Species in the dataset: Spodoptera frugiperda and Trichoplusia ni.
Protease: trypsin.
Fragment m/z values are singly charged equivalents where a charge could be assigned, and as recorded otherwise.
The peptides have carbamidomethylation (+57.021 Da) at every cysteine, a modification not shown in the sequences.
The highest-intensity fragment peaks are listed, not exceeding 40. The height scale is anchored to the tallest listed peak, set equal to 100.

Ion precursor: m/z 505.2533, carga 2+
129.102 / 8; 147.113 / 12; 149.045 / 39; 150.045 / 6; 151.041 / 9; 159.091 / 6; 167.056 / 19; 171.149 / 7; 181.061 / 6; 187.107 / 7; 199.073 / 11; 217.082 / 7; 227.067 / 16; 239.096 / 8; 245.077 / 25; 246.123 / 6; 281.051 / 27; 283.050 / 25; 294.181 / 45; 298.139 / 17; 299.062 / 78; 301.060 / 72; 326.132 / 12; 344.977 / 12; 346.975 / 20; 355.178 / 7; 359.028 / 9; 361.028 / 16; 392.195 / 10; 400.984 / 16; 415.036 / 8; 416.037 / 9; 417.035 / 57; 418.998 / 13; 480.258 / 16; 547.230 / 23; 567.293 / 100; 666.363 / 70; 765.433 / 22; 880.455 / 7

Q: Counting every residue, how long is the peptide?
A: A total of 8 residues.

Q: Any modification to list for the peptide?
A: No, none.

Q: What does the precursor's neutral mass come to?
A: That works out to 1008.492 Da: (m/z − 1.00728) × 2.

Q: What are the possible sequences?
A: EDVVSWFK (0.99)

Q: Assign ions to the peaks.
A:
y1-H2O 129.10
y1 147.11
immonium W 159.09
a2 217.08
b2-H2O 227.07
b2 245.08
y2 294.18
b3-H2O 326.13
y3 480.26
y4 567.29
y5 666.36
y6 765.43
y7 880.46

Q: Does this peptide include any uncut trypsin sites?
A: None.

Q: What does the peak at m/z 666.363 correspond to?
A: m/z 666.363: y5, the last 5 residues (VSWFK), charge 1+.